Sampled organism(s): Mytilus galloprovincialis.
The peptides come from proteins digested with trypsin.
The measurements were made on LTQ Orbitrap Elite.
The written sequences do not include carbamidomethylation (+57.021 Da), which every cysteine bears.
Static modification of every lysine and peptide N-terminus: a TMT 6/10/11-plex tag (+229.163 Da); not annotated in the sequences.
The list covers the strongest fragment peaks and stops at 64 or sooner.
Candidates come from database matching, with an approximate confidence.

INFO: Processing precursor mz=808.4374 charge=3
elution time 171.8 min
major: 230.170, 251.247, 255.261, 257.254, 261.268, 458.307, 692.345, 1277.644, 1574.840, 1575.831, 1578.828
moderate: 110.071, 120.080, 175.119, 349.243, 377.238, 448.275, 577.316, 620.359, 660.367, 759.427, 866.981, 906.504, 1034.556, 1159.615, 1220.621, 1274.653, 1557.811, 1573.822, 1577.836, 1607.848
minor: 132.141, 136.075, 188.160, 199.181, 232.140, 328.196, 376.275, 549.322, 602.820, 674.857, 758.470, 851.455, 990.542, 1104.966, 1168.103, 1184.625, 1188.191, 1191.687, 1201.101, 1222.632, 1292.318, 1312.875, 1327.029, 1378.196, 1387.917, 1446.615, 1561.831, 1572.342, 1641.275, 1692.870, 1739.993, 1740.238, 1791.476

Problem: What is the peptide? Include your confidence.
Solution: FAEDPKGGEQFVSDILGR, very strong

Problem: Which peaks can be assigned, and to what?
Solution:
175.119 y1+
232.140 y2+
458.307 y4+
660.367 y6+
759.427 y7+
906.504 y8+
1034.556 y9+
1220.621 y11+
1277.644 y12+
377.238 b1+
448.275 b2+
577.316 b3+
692.345 b4+
328.196 y3-NH3+
349.243 a1+
549.322 a3+
120.080 F immonium
230.170 cleaved tag

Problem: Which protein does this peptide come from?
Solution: 3-hydroxyacyl-CoA dehydrogenase (MGAL_10B063718, A0A8B6DN32), residues 77 to 94.

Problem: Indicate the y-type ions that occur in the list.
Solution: y1, y2, y4, y6, y7, y8, y9, y11 and y12.